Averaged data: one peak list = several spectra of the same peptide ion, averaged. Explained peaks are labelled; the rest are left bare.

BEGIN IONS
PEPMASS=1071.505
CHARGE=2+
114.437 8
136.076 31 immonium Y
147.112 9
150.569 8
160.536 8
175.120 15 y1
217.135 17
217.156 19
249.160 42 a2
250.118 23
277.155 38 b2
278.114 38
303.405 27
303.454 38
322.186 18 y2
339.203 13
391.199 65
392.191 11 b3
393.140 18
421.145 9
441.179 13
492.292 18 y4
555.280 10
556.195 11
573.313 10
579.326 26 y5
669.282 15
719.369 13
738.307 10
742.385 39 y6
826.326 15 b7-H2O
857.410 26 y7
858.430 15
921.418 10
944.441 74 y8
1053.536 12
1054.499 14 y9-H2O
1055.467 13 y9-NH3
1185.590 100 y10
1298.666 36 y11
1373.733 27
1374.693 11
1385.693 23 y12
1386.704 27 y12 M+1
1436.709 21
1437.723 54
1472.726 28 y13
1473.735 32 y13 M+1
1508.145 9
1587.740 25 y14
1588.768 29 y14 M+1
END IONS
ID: IYN(+0.98)YDSSLLQSDYSGLFR
Chance of being right: 99%
Mods: deamidation on N3 | Formula: C97H140N22O33 | Theoretical neutral mass: 2140.9953 Da | Cleavages seen: 14 of 17 | Protein: LPS-assembly protein LptD (lptD, P31554) | Protein positions: 525-542 | Organism: Escherichia coli | Order taken from the database: I1-Y2, L9-Q10, G15-L16

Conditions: Taxon: Escherichia coli. The fragments were produced by HCD.